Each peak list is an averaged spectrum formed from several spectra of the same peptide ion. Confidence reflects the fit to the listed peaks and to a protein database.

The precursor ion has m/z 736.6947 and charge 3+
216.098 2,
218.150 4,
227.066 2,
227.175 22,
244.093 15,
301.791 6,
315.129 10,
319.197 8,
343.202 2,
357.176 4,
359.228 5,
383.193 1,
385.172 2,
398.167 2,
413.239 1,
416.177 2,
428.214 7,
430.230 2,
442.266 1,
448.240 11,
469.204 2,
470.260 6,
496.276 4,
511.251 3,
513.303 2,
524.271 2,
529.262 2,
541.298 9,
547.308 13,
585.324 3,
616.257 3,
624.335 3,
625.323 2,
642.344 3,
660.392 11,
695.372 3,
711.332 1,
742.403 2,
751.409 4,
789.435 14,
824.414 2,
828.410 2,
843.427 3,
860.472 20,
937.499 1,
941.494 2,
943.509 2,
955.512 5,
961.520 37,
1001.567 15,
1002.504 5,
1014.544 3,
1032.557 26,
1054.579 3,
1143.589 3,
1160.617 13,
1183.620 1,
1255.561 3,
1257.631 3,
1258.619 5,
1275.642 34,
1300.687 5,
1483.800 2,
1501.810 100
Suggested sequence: AFDH(+79.97)RLIDQATAEIVETAK, probability 99%
PTMs: phosphorylation on H4
Molecular formula: C93H151N26O34P
Explained intensity: 78%
Backbone bonds with an ion: 12 of 18
Organism: Escherichia coli
Order not shown by the fragments: A1-R5, A18-K19
Fragment annotation:
* 1501.810 = y14
* 961.520 = y9
* 1275.642 = y12
* 1032.557 = y10
* 227.175 = LI internal
* 860.472 = y8
* 244.093 = DQ internal
* 789.435 = y7
* 1160.617 = y11
* 547.308 = y5
* 448.240 = y4
* 660.392 = y6
* 315.129 = DQA internal
* 319.197 = y3
* 428.214 = IDQA internal
* 470.260 = LIDQ internal
* 1258.619 = y12-NH3
* 357.176 = IDQ internal
* 751.409 = y14++
* 218.150 = y2
* 1143.589 = y11-NH3
* 1257.631 = y12-H2O
* 1014.544 = y10-H2O
* 416.177 = DQAT internal
* 1483.800 = y14-H2O
* 943.509 = y9-H2O
* 430.230 = y4-H2O
* 216.098 = DQ-CO internal
* 742.403 = y14-H2O++
* 413.239 = AEIV internal

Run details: Species of origin: Escherichia coli. Fragmentation = HCD.